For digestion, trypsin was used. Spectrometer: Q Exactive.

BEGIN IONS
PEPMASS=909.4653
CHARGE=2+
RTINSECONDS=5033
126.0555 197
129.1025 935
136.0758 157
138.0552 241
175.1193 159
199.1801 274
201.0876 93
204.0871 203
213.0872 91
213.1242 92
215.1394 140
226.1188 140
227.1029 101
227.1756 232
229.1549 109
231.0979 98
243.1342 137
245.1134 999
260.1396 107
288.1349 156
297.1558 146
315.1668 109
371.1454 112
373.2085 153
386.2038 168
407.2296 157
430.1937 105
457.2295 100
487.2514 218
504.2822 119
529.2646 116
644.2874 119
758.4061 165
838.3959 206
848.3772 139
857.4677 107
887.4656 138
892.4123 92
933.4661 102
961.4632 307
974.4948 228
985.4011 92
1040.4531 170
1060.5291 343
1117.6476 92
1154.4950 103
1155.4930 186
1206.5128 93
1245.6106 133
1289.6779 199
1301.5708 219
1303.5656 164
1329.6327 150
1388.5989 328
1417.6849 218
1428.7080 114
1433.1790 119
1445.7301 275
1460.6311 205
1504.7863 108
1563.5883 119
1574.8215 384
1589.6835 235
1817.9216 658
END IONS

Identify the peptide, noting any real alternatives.
DKADVDGFLVGGASLKPE (99%)

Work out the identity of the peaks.
b2-18 = 226.1188 | b2-17 = 227.1029 | y2 = 245.1134 | b3-18 = 297.1558 | b3 = 315.1668 | y3 = 373.2085 | b4 = 430.1937 | b5 = 529.2646 | b6 = 644.2874 | y8 = 758.4061 | b8 = 848.3772 | y9 = 857.4677 | a9 = 933.4661 | b9 = 961.4632 | b10 = 1060.5291 | b13 = 1245.6106 | y13 = 1289.6779 | b15-17 = 1428.7080 | b15 = 1445.7301 | y16 = 1574.8215 | parent = 1817.9216

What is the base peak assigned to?
mz=245.1134; ion=y2; description=the last 2 residues (PE), charge 1+

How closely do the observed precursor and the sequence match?
The computed m/z is 909.4676; the error is therefore -2.6 ppm.

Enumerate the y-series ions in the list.
y2, y3, y8, y9, y13 and y16.

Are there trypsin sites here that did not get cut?
The chain stayed uncut after K2, which makes 1.